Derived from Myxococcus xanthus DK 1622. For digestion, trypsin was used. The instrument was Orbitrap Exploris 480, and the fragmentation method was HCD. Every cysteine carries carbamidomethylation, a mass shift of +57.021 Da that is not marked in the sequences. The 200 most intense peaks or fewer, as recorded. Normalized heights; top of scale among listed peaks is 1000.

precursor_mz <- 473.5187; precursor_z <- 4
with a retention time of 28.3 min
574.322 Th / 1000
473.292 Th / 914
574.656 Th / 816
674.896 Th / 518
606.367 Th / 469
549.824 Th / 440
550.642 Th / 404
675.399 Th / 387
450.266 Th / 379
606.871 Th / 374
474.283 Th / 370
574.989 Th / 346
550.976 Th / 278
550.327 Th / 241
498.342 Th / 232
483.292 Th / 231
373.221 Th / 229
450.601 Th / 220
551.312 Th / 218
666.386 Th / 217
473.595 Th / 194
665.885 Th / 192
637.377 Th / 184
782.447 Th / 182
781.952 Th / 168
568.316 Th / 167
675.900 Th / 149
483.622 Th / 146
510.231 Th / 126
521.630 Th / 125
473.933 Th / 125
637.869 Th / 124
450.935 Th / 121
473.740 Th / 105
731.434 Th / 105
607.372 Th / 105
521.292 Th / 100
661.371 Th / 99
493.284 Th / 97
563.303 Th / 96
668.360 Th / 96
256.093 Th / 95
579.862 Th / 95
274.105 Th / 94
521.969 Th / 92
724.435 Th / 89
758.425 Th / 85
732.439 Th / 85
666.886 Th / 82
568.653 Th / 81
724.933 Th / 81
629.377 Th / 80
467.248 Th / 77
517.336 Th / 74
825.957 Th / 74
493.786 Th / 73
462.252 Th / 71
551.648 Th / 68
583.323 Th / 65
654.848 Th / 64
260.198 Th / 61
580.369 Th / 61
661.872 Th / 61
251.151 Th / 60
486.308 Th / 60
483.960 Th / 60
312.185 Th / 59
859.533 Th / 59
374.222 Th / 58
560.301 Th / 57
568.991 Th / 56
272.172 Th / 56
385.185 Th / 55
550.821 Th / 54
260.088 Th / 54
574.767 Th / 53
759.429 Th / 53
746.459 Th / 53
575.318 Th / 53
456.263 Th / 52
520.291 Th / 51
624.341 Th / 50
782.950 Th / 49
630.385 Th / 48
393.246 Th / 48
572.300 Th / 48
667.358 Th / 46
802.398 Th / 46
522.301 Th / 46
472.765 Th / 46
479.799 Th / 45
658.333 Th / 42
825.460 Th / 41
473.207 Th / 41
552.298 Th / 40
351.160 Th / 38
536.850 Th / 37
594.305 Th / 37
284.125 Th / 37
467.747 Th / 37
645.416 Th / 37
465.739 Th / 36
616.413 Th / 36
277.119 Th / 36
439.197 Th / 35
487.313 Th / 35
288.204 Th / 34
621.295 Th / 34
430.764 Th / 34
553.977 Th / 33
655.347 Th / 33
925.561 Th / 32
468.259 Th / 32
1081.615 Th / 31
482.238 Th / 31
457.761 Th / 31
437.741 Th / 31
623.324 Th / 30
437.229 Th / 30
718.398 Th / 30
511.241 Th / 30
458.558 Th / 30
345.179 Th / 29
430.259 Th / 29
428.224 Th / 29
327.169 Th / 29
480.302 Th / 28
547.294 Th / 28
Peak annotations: 629.38: y5; 393.25: y6²⁺ +R; 457.76: y7²⁺ +E; 493.28: y8²⁺ +A; 549.82: y9²⁺ +I; 606.37: y10²⁺ +I; 674.90: y11²⁺ +H; 450.27: y11³⁺; 724.44: y12²⁺ +V; 483.29: y12³⁺; 781.95: y13²⁺ +D; 521.63: y13³⁺; 825.46: y14²⁺ +S; 550.64: y14³⁺; 574.32: y15³⁺ +A; 1081.62: y9-NH3; 665.89: y11-H2O²⁺; 666.39: y11-NH3²⁺; 251.15: HI internal; 256.09: ASD-H2O internal; 274.11: ASD internal; 439.20: SDVH internal; 450.60: y11³⁺ M+1; 450.94: y11³⁺ M+2; 483.62: y12³⁺ M+1; 483.96: y12³⁺ M+2; 493.79: y8²⁺ M+1; 521.97: y13³⁺ M+1; 522.30: y13³⁺ M+2; 550.33: y9²⁺ M+1; 550.98: y14³⁺ M+1; 551.31: y14³⁺ M+2; 551.65: y14³⁺ M+3; 574.66: y15³⁺ M+1; 574.99: y15³⁺ M+2; 575.32: y15³⁺ M+3; 606.87: y10²⁺ M+1; 607.37: y10²⁺ M+2; 630.39: y5 M+1; 666.89: y11-NH3²⁺ M+1; 675.40: y11²⁺ M+1; 675.90: y11²⁺ M+2; 724.93: y12²⁺ M+1; 782.45: y13²⁺ M+1; 782.95: y13²⁺ M+2; 825.96: y14²⁺ M+1
Peptide candidates:
- GLASDVHIIAERPPLFR (99%)
Molecular formula: C86H139N25O23; Theoretical neutral mass: 1890.0476 Da; Bonds covered: 11 of 16; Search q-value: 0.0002; Protein match: Twitching motility protein (MXAN_6705, Q1CXQ1); Location: 205-221; Organism: Myxococcus xanthus; Precursor neutral mass: 1890.046 Da; Residues the ladder does not order: G1-L2, P13-R17